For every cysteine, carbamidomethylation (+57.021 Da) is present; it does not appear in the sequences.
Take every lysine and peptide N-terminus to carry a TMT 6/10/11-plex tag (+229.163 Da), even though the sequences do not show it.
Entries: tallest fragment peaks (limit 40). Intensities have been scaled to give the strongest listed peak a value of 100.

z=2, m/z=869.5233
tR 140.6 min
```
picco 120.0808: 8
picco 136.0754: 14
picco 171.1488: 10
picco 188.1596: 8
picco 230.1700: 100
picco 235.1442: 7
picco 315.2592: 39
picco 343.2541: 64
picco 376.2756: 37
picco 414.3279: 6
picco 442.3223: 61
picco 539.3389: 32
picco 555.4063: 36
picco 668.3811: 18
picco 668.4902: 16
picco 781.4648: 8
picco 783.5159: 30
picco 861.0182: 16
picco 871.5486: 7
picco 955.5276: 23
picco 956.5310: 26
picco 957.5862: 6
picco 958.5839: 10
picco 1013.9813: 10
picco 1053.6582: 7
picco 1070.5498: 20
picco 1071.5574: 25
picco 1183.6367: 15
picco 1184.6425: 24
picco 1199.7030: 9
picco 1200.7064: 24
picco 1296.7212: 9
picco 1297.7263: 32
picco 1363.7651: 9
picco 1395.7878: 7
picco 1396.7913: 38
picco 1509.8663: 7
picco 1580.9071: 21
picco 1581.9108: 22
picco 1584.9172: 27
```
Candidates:
#1 IVLLDSSLEYK - 99%
Mods: only the fixed ones | Molecular formula: C75[13C]8H138N14[15N]2O23 | Precursor mass error: -0.5 ppm | Share of listed intensity explained: 68% | Backbone bonds with an ion: 9 of 10 | Neutral mass: 1737.032 Da | Order not fixed by the main ion series: none
Annotation:
376.28 → y1
539.34 → y2
668.38 → y3
781.46 → y4
955.53 → y6
1070.55 → y7
1183.64 → y8
1296.72 → y9
1395.79 → y10
343.25 → b1
442.32 → b2
555.41 → b3
668.49 → b4
783.52 → b5
957.59 → b7
1199.70 → b9
315.26 → a1
414.33 → a2
136.08 → imm Y
230.17 → intact tag
956.53 → y6+i
1071.56 → y7+i

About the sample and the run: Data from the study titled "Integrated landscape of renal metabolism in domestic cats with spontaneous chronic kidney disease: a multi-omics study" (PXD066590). The sample was sourced from Felis catus. Experimental condition: material: kidney medulla. Proteolytic enzyme: trypsin. The instrument was Orbitrap Fusion Lumos.